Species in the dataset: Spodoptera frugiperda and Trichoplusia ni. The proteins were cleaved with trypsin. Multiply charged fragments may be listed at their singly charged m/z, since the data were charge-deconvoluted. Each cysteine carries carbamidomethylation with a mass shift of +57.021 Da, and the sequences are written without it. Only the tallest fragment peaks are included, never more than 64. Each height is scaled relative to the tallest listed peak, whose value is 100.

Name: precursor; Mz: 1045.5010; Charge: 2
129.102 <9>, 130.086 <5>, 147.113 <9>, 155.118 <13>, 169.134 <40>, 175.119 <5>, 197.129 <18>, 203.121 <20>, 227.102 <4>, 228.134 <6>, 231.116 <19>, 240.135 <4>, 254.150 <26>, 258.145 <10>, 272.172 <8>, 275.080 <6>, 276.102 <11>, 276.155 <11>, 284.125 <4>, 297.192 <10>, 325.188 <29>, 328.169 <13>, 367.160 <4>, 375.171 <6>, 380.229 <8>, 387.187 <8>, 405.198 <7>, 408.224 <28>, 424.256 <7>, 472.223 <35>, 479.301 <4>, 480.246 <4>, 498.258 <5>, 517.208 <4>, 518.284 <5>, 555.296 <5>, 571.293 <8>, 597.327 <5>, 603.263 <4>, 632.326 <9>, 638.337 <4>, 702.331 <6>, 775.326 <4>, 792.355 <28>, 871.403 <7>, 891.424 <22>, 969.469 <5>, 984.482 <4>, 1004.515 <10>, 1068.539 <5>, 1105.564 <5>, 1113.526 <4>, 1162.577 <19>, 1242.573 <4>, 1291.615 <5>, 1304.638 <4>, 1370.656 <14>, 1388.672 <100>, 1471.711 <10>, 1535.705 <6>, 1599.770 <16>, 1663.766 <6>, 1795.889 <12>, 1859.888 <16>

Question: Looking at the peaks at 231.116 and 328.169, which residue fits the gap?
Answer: The peaks are 97.053 apart, matching proline (P) with residue mass 97.053.

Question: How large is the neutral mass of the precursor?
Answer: Applying (m/z − 1.00728) × 2 yields 2088.987 Da.

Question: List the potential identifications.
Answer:
#1 VMPVGAM[Oxidation]PEGTIVCNLEEK: 0.99

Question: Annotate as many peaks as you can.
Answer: y1 = 147.113; y2 = 276.155; y3 = 405.198; y4 = 518.284; y5 = 632.326; y6 = 792.355; y7 = 891.424; y8 = 1004.515; y9 = 1105.564; y10 = 1162.577; y11 = 1291.615; y12 = 1388.672; y13 = 1535.705; y15 = 1663.766; y17 = 1859.888; b2 = 231.116; b3 = 328.169; b6 = 555.296; b7 = 702.331; y1-H2O = 129.102; y1-NH3 = 130.086; y2-H2O = 258.145; y3-H2O = 387.187; y6-NH3 = 775.326; y12-H2O = 1370.656; y13-CH4SO = 1471.711; y15-CH4SO = 1599.770; y17-CH4SO = 1795.889; b7-CH4SO = 638.337; a2 = 203.121; internal PV-CO = 169.134; internal PV = 197.129; internal PE = 227.102; internal NL = 228.134; internal PVG = 254.150; internal CN = 275.080; internal GAM[Oxidation] = 276.102; internal PEG = 284.125; internal PVGA = 325.188; internal VGAM[Oxidation] = 375.171; internal PVGAM[Oxidation] = 472.223; internal PEGTI = 498.258; internal CNLE = 517.208; internal PEGTIV = 597.327

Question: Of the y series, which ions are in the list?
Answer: y1, y2, y3, y4, y5, y6, y7, y8, y9, y10, y11, y12, y13, y15 and y17.

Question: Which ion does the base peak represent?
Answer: The ion at m/z 1388.672 is y12, corresponding to the last 12 residues (PEGTIVCNLEEK), charge 1+.

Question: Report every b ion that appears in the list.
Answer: b2, b3, b6 and b7.

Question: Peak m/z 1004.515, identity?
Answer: m/z 1004.515 is y8: the last 8 residues (IVCNLEEK), charge 1+.